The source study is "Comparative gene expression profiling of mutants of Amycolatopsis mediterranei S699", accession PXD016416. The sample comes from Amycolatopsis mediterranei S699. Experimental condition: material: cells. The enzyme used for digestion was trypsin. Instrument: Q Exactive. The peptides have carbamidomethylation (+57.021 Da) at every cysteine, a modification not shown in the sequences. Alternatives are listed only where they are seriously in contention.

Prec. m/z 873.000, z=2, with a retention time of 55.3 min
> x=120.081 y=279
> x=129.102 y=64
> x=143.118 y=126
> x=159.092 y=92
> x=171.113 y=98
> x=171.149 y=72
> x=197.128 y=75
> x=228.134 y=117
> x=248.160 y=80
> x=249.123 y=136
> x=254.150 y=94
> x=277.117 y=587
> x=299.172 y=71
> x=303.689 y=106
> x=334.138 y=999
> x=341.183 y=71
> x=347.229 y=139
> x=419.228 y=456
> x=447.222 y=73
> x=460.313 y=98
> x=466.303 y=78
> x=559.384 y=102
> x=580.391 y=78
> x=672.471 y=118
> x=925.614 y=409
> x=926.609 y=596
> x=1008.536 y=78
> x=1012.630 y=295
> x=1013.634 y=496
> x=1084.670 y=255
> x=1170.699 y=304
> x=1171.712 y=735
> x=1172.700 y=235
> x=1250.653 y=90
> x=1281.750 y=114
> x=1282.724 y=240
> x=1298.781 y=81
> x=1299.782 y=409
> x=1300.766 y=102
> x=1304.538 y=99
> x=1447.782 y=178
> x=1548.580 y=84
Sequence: FEGIQSASPGVIVIVTK
Conf.: confident
Also possible: n/a
Monoisotopic mass: 1743.9771 Da | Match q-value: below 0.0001 | Protein match: LytR/CpsA/Psr regulator C-terminal domain-containing protein (RAM_43970, A0A9R0UDS9) | Residues: 179-195 | Neutral mass: 1743.985 Da | Residues the ladder does not order: F1-E2, S6-A7, P9-V11, T16-K17
Peak annotations: 334.138 [b3], 277.117 [b2], 419.228 [a4], 925.614 [y9], 1170.699 [y12], 1012.630 [y10], 120.081 [imm(F)], 347.229 [y3], 249.123 [a2], 143.118 [internal GI-28], 672.471 [y6], 1281.750 [y13-17], 559.384 [y5], 171.113 [internal GI], 460.313 [y4], 254.150 [internal PGV], 1298.781 [y13], 248.160 [y2], 466.303 [internal PGVIV], 447.222 [b4], 341.183 [internal SPGV], 299.172 [internal GIQ], 129.102 [y1-18]